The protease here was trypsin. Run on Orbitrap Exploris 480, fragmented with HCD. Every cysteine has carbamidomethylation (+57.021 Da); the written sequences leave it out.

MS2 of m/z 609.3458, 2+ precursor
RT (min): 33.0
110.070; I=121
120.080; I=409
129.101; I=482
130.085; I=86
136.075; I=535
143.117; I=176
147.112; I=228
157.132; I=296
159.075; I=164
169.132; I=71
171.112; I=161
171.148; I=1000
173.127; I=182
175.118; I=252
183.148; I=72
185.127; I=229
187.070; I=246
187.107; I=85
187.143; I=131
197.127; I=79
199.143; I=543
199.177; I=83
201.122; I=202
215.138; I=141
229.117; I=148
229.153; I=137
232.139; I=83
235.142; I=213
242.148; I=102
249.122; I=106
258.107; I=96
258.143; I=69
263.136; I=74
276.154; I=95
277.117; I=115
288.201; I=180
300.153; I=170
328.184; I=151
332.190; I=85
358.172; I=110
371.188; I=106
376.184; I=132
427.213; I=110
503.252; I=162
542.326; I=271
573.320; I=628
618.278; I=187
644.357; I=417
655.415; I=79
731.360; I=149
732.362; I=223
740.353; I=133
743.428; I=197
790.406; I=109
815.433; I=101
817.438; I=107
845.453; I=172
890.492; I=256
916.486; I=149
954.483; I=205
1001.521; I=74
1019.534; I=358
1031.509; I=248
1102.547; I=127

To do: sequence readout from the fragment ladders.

The precursor ion (m/z 609.3458, charge 2+) has a neutral mass of 1216.677 Da.

y fragments, read from the C-terminus, starting with one water and one proton (19.018):
y1 147.112: +128.094 = K
y2 276.154: +129.042 = E
y? 573.320: +297.166 = an open gap
y? 644.357: +71.037 = A
y? 743.428: +99.071 = V
y? 890.492: +147.064 = F
y? 1019.534: +129.042 = E
The gap from the last y ion to the whole peptide (MH+) is 198.15, which corresponds to possibly V + V

Reading the b ions from the N-terminus, with a proton (1.007) as the start:
b2 199.143: +198.136 = possibly V + V
b3 328.184: +129.041 = E

Putting the steps together: <198.136>EFVA<297.166>EK. This is not a full sequence.

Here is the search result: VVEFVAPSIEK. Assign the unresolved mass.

- VV: calculated 198.137, observed 198.136
- PSI: calculated 297.169, observed 297.166
Whole peptide: calculated 1216.670 Da, measured 1216.677.

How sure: confident, 99%
Marked peaks: 120.080 [imm(F)], 129.101 [y1-18], 130.085 [y1-17], 147.112 [y1], 171.148 [a2], 199.143 [b2], 258.143 [y2-18], 276.154 [y2], 328.184 [b3], 358.172 [int. VEF-18], 376.184 [int. VEF], 427.213 [int. PSIE], 573.320 [y5], 644.357 [y6], 743.428 [y7], 890.492 [y8], 1001.521 [y9-18], 1019.534 [y9]
Likely co-fragmented peptide: LAGELLDAAEGR (2+), giving 175.118 [y1], 185.127 [b2], 232.139 [y2], 242.148 [b3], 371.188 [b4], 503.252 [y5], 618.278 [y6], 731.360 [y7]